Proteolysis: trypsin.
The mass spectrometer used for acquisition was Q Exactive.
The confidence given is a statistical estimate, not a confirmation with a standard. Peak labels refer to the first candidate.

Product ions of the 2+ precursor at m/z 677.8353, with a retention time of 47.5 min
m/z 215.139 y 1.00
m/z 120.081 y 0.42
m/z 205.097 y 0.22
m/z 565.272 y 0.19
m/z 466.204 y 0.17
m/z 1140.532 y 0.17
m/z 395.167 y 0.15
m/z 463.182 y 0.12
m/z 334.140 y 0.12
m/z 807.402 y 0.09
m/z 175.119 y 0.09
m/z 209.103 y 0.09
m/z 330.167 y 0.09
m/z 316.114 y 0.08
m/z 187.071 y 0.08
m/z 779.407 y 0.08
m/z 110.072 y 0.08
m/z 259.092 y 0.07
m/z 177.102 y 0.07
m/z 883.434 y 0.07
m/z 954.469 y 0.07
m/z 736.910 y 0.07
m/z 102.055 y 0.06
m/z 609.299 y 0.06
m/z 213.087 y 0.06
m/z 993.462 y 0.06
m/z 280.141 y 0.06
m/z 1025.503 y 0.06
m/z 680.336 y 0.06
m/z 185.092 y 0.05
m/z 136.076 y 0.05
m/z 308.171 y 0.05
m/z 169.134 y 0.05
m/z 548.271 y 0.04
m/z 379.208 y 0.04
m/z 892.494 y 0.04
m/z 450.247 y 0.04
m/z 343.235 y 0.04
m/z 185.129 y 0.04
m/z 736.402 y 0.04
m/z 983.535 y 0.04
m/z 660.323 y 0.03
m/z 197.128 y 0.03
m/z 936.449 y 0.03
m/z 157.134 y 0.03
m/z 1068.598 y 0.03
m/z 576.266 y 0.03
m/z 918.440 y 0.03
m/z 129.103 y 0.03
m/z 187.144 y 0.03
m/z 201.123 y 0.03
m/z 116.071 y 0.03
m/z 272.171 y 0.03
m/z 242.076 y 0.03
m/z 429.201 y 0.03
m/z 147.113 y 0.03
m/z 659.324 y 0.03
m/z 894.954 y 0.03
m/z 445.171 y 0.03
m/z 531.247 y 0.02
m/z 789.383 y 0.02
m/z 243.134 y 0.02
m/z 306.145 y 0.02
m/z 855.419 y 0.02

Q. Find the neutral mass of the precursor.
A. From (m/z − 1.00728) × 2 we get 1353.656 Da.

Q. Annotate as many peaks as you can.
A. Imm-E = 102.06 | Imm-H = 110.07 | Imm-F = 120.08 | a2 = 177.10 | internal DP-CO = 185.09 | internal GE = 187.07 | y2-H2O = 197.13 | b2 = 205.10 | internal AH = 209.10 | internal DP = 213.09 | y2 = 215.14 | internal EI = 243.13 | internal EE = 259.09 | internal AHA = 280.14 | a3 = 306.15 | internal VAH = 308.17 | internal GEE = 316.11 | y3 = 330.17 | b3 = 334.14 | internal VAHA = 379.21 | internal HAAD = 395.17 | internal GEEI = 429.20 | b4-H2O = 445.17 | b4 = 463.18 | a5 = 548.27 | b5 = 576.27 | y6 = 609.30 | y7 = 680.34 | y8 = 779.41 | b8 = 883.43 | y9 = 892.49 | b9-H2O = 936.45 | b9 = 954.47 | b10 = 1025.50 | b11 = 1140.53

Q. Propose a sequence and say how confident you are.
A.
1. FGEEIVAHAADPV 99%